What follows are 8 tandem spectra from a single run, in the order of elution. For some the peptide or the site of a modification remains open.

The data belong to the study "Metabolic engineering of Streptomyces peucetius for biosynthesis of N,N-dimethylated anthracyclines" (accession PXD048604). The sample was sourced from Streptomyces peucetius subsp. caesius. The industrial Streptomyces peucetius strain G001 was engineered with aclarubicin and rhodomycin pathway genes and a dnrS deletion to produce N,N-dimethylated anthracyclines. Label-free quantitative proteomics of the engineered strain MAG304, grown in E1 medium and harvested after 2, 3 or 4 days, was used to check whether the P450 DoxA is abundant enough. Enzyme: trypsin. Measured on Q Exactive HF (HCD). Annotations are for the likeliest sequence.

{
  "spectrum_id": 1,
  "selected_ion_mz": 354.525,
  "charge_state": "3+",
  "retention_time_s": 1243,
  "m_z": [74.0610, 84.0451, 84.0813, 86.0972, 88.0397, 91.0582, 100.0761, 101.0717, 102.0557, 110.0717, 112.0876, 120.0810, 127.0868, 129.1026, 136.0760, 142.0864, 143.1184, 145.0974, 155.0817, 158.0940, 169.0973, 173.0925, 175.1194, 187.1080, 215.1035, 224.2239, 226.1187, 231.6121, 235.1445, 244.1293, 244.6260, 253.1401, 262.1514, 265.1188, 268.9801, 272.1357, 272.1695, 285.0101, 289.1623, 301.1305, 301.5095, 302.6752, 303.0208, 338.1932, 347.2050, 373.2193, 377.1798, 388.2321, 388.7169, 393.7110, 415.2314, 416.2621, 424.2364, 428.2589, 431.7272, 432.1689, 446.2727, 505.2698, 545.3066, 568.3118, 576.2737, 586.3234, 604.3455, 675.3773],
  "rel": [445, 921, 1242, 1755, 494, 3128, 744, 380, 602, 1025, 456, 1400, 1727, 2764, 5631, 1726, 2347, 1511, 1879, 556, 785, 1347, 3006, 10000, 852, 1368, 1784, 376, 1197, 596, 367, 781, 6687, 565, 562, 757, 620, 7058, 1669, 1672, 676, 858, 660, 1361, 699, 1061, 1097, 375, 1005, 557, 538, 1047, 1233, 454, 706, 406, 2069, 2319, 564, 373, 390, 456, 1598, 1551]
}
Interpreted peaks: y1 at 175.1194 | y2 at 262.1514 | y3 at 377.1798 | y4 at 505.2698 | y4++ at 253.1401 | y5 at 604.3455 | y5++ at 302.6752 | y6 at 675.3773 | y6++ at 338.1932 | y7++ at 388.7169 | y8++ at 424.2364 | b2 at 215.1035 | y1-NH3 at 158.0940 | y4-NH3++ at 244.6260 | y8-H2O++ at 415.2314 | a1 at 88.0397 | a2 at 187.1080 | int ATA-H2O at 226.1187 | int ATA at 244.1293 | imm T at 74.0610 | imm K-NH3 at 84.0813 | imm R-NH3 at 112.0876
Candidate peptides:
1. DVATAVKN[Deamidated]SR (prob. 99%)
Calculated mass: 1060.5513 Da
Backbone bonds with an ion: 8 of 9
From protein: Small ribosomal subunit protein bS18 (rpsR, A0ABY6I8E0)
Species: Streptomyces peucetius

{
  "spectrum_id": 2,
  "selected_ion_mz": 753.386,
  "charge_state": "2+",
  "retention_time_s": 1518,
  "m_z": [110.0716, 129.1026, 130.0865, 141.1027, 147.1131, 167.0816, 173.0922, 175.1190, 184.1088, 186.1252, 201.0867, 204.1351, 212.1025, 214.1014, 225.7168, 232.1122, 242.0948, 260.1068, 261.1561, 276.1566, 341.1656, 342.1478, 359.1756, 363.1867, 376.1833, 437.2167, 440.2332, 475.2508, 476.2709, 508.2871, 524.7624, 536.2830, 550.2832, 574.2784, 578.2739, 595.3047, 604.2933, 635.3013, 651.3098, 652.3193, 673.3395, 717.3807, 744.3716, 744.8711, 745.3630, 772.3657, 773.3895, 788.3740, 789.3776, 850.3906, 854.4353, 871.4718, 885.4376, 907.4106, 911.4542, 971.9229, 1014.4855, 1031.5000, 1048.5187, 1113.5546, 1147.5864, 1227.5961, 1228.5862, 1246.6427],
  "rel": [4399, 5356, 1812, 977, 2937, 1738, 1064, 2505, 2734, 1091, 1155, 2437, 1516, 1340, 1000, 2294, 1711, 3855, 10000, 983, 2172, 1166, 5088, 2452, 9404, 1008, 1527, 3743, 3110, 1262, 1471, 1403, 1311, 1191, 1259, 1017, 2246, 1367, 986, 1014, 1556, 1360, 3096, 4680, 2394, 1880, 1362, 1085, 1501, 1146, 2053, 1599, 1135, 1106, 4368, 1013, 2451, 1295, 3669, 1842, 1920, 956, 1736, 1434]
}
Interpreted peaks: y1 at 147.1131 | y2 at 204.1351 | y3 at 261.1561 | y4 at 376.1833 | y5 at 475.2508 | y6 at 604.2933 | y7 at 717.3807 | y8 at 854.4353 | y9 at 911.4542 | y10 at 1048.5187 | y10++ at 524.7624 | y11 at 1147.5864 | y12 at 1246.6427 | b2 at 260.1068 | b3 at 359.1756 | b5 at 595.3047 | b6 at 652.3193 | b7 at 789.3776 | b9 at 1031.5000 | y1-H2O at 129.1026 | y1-NH3 at 130.0865 | y2-H2O at 186.1252 | b2-H2O at 242.0948 | b3-H2O at 341.1656 | b3-NH3 at 342.1478 | b4-H2O at 440.2332 | b5-NH3 at 578.2739 | b6-NH3 at 635.3013 | b8-NH3 at 885.4376 | b9-NH3 at 1014.4855 | b10-NH3 at 1113.5546 | b11-H2O at 1227.5961 | b11-NH3 at 1228.5862 | a2 at 232.1122 | prec-H2O++ at 744.3716 | prec-NH3++ at 744.8711 | int GHIE at 437.2167 | imm H at 110.0716
Candidate peptides:
1. QMVVHGHIEVN[Deamidated]GGK (prob. 99%)
Calculated mass: 1504.7456 Da
Backbone bonds with an ion: 12 of 13
From protein: Small ribosomal subunit protein uS4 (rpsD, A0ABY6I291)
Species: Streptomyces peucetius

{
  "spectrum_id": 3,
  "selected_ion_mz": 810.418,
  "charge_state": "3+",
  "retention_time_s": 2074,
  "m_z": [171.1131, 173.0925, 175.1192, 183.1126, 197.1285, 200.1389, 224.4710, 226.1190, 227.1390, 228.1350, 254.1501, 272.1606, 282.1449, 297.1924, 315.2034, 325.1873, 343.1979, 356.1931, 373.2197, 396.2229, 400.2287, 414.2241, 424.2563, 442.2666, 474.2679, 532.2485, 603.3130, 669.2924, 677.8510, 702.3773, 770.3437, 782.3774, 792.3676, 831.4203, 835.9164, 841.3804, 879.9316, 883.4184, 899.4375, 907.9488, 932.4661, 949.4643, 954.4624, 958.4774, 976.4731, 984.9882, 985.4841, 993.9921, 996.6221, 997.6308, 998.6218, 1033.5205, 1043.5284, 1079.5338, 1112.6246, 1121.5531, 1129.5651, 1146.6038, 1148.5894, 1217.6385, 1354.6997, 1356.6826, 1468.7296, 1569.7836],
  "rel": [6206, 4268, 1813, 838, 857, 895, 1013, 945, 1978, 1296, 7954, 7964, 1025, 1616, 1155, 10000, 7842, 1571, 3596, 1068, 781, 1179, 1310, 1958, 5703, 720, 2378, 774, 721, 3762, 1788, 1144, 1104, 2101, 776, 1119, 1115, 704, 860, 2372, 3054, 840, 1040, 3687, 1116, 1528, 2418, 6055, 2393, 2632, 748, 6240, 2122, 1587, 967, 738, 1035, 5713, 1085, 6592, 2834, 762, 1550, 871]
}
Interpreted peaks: y1 at 175.1192 | y3 at 373.2197 | y4 at 474.2679 | y5 at 603.3130 | y6 at 702.3773 | y7 at 831.4203 | y8 at 932.4661 | y9 at 1033.5205 | y10 at 1146.6038 | y11 at 1217.6385 | y12 at 1354.6997 | y12++ at 677.8510 | y13 at 1468.7296 | y14 at 1569.7836 | y15++ at 835.9164 | y17++ at 907.9488 | y18++ at 958.4774 | y19++ at 993.9921 | y20++ at 1043.5284 | y22++ at 1129.5651 | b2 at 171.1131 | b3 at 272.1606 | b4 at 343.1979 | b5 at 442.2666 | y3-NH3 at 356.1931 | y17-NH3++ at 899.4375 | y18-H2O++ at 949.4643 | y19-H2O++ at 984.9882 | y19-NH3++ at 985.4841 | b3-H2O at 254.1501 | b4-H2O at 325.1873 | b5-H2O at 424.2563 | a4 at 315.2034 | int TA at 173.0925
Candidate peptides:
1. AVTAVATGSTTNHALTTEVETPTR as its M+1 isotope (prob. 99%)
Calculated mass: 2427.2241 Da
Backbone bonds with an ion: 20 of 23

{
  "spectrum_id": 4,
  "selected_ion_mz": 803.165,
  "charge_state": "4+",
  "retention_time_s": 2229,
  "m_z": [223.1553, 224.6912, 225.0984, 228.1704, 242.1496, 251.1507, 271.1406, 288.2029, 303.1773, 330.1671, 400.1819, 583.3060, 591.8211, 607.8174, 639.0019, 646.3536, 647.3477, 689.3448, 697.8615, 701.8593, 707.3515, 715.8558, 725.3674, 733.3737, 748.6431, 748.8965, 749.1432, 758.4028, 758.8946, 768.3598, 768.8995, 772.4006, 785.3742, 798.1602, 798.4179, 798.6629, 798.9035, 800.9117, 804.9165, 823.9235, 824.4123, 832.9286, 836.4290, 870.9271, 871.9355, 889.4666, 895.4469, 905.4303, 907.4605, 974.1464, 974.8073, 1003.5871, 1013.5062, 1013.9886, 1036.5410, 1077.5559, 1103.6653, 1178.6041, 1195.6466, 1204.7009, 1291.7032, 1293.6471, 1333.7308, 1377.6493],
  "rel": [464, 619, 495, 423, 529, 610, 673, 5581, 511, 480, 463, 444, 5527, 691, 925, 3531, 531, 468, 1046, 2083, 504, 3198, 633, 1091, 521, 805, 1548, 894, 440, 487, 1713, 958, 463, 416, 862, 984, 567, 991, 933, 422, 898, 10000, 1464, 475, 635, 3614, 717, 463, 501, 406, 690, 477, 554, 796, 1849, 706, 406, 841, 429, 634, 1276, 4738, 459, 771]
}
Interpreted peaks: y2 at 288.2029 | y11++ at 591.8211 | y13++ at 697.8615 | y14++ at 733.3737 | y15++ at 768.8995 | y17++ at 832.9286 | y18++ at 889.4666 | y19+++ at 639.0019 | y29++++ at 748.6431 | b3 at 330.1671 | b9 at 1036.5410 | b11 at 1178.6041 | b12 at 1293.6471 | b13++ at 715.8558 | b14++ at 772.4006 | b15++ at 800.9117 | b16++ at 836.4290 | b17++ at 871.9355 | b18++ at 907.4605 | b20++ at 1013.5062 | b29+++ at 974.1464 | y11-NH3++ at 583.3060 | y13-NH3++ at 689.3448 | y17-H2O++ at 823.9235 | y17-NH3++ at 824.4123 | y22-H2O++ at 1077.5559 | b13-NH3++ at 707.3515 | prec-H2O++++ at 798.1602 | prec-NH3++++ at 798.4179 | int HL-CO at 223.1553 | int LQ at 242.1496 | int HL at 251.1507 | int GAAA at 271.1406 | y29++++ M+1 at 748.8965 | y29++++ M+2 at 749.1432 | prec-NH3++++ M+1 at 798.6629
Candidate peptides:
1. TDLQPRPIDAADHLGAAAPDHTGRGSAVEIR as its M+2 isotope (prob. 90%)
Calculated mass: 3206.6181 Da
Backbone bonds with an ion: 13 of 30

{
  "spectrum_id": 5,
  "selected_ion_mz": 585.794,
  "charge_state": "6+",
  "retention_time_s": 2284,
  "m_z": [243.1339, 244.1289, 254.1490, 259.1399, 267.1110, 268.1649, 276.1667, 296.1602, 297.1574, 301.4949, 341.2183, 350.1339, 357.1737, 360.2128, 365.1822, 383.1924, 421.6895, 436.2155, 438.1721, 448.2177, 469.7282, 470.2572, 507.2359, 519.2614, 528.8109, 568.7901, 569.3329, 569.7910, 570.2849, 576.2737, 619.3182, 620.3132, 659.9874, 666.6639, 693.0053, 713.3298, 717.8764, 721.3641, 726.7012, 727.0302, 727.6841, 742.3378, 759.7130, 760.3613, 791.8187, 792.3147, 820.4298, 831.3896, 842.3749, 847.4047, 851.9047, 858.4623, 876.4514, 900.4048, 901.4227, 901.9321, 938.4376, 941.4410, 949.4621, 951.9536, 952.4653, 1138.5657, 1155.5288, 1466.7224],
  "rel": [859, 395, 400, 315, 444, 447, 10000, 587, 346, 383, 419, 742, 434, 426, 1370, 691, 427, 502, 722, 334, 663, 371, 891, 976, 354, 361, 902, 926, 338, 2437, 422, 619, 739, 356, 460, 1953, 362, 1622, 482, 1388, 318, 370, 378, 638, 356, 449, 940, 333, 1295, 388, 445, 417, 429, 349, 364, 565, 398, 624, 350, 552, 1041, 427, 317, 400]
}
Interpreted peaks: y2 at 276.1667 | y4 at 448.2177 | y6 at 576.2737 | y7 at 713.3298 | y7++ at 357.1737 | y8 at 842.3749 | y8++ at 421.6895 | y9 at 941.4410 | y11 at 1155.5288 | y18+++ at 659.9874 | y19+++ at 693.0053 | y20+++ at 726.7012 | y21+++ at 759.7130 | b28++ at 1466.7224 | y2-NH3 at 259.1399 | y17-H2O++ at 951.9536 | y17-NH3++ at 952.4653 | b3-H2O at 296.1602 | b4-H2O at 383.1924 | int DK at 244.1289 | y20+++ M+1 at 727.0302
Candidate peptides:
1. EALSAAADKGDTTVTVGVRPEHFDVVEHGAGDTR as its M+2 isotope (prob. 90%)
Calculated mass: 3506.7026 Da
Backbone bonds with an ion: 11 of 33

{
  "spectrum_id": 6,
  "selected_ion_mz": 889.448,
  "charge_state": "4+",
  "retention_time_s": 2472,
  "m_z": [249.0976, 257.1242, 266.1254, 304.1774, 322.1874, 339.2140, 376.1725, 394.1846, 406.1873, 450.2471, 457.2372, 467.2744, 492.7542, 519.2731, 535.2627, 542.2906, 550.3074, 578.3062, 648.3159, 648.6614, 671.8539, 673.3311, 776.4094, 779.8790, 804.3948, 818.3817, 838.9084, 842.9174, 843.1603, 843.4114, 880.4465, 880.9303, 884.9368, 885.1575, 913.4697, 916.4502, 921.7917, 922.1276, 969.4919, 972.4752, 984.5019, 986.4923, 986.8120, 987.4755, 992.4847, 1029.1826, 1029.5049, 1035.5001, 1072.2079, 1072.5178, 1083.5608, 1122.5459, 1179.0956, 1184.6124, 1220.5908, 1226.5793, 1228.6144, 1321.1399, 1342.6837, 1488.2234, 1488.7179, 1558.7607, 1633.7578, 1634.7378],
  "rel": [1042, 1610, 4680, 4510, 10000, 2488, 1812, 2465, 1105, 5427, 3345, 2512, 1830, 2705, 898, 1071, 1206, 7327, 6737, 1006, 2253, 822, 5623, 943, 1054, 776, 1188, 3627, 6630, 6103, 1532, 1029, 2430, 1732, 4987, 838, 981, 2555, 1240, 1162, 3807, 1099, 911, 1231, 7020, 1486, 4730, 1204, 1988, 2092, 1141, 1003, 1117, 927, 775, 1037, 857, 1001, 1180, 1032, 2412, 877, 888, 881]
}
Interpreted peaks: y3 at 406.1873 | y4 at 519.2731 | y5 at 648.3159 | y6 at 776.4094 | y7 at 913.4697 | y7++ at 457.2372 | y8 at 984.5019 | y8++ at 492.7542 | y9 at 1083.5608 | y9++ at 542.2906 | y10 at 1184.6124 | y12 at 1342.6837 | y12++ at 671.8539 | y14 at 1558.7607 | y14++ at 779.8790 | y18++ at 1029.5049 | y20++ at 1122.5459 | y21++ at 1179.0956 | y22++ at 1228.6144 | y25+++ at 921.7917 | y27++ at 1488.2234 | y27+++ at 992.4847 | b3 at 322.1874 | b4 at 450.2471 | b5 at 578.3062 | y16-H2O++ at 884.9368 | b3-H2O at 304.1774 | b23-H2O++ at 1226.5793 | a5 at 550.3074 | int QQ at 257.1242 | int HQ at 266.1254 | int HQQ at 394.1846 | y25+++ M+1 at 922.1276 | y27++ M+1 at 1488.7179
Candidate peptides:
1. AIHQQPDGSYVLSVDRIDTDGTTVAHKEIAC[Carbamidomethyl]R as its M+2 isotope (prob. 99%)
Calculated mass: 3551.7427 Da
Backbone bonds with an ion: 18 of 31

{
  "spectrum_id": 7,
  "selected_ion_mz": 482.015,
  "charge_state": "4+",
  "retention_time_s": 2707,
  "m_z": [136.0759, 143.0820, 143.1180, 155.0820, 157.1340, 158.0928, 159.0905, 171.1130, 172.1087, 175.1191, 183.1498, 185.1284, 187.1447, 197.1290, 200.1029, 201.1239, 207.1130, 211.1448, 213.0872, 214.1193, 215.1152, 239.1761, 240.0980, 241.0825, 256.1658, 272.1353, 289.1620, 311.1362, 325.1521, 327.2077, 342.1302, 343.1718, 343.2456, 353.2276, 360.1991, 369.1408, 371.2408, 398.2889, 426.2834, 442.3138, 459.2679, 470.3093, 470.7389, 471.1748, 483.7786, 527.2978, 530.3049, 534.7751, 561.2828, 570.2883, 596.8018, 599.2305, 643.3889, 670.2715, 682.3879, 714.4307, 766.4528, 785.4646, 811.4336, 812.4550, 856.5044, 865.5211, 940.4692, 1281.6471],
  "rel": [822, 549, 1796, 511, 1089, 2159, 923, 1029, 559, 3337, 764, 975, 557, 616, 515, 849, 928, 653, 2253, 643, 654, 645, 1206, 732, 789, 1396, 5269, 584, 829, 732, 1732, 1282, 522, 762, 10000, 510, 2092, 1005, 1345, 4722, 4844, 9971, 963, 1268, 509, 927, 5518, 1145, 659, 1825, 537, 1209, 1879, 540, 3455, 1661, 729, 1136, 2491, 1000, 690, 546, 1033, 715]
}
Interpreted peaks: y1 at 175.1191 | y3 at 289.1620 | y4 at 360.1991 | y5 at 459.2679 | y6 at 530.3049 | y7 at 643.3889 | y8 at 714.4307 | y9 at 785.4646 | y10 at 856.5044 | b3 at 371.2408 | b4 at 470.3093 | b6 at 682.3879 | b7 at 811.4336 | b8 at 940.4692 | b8++ at 470.7389 | b9++ at 534.7751 | b10++ at 570.2883 | b12 at 1281.6471 | y1-NH3 at 158.0928 | y2-NH3 at 215.1152 | y3-NH3 at 272.1353 | y4-NH3 at 343.1718 | b3-H2O at 353.2276 | b10-H2O++ at 561.2828 | b11-H2O++ at 596.8018 | a3 at 343.2456 | a4 at 442.3138 | int AA at 143.0820 | int AV-CO at 143.1180 | int AL-CO at 157.1340 | int AV at 171.1130 | int QA-CO at 172.1087 | int AL at 185.1284 | int VP at 197.1290 | int QA at 200.1029 | int TV at 201.1239 | int PD at 213.0872 | int AAA at 214.1193 | int AAL at 256.1658 | int PDE at 342.1302 | int PDEE at 471.1748 | int PDEEQ at 599.2305 | int PDEEQA at 670.2715
Candidate peptides:
1. RLTVPDEEQAAALAVAGGR as its M+1 isotope (prob. 99%)
Calculated mass: 1923.0174 Da
Backbone bonds with an ion: 14 of 18

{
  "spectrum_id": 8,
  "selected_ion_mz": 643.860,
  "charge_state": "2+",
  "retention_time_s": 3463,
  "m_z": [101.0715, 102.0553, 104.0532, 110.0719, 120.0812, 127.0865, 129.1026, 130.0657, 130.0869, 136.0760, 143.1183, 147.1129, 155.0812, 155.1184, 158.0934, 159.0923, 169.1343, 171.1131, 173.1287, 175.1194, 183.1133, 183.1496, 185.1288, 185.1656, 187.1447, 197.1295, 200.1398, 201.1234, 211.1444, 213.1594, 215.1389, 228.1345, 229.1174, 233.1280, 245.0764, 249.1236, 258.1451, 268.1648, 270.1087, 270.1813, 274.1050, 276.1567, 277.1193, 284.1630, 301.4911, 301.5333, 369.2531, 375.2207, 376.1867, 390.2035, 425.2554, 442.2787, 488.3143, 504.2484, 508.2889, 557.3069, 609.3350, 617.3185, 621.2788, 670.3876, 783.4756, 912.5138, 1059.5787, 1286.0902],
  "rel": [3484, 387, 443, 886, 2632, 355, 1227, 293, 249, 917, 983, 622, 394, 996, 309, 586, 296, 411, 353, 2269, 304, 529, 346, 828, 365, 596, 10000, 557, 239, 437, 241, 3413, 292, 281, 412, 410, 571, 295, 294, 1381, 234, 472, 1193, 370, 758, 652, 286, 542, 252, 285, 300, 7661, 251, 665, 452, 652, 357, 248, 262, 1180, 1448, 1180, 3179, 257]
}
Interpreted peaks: y1 at 175.1194 | y4 at 442.2787 | y5 at 557.3069 | y6 at 670.3876 | y7 at 783.4756 | y8 at 912.5138 | y9 at 1059.5787 | b2 at 228.1345 | b4 at 504.2484 | y1-NH3 at 158.0934 | y4-NH3 at 425.2554 | a1 at 101.0715 | a2 at 200.1398 | int VA-CO at 143.1183 | int PV-CO at 169.1343 | int VA at 171.1131 | int PV at 197.1295 | int ID-CO at 201.1234 | int ID at 229.1174 | int FE-CO at 249.1236 | int PVA at 268.1648 | int FE at 277.1193 | int VFE at 376.1867 | int FEL at 390.2035 | imm E at 102.0553 | imm F at 120.0812
Candidate peptides:
1. [Carbamidomethyl]-AVFELIDPVAR (prob. 70%)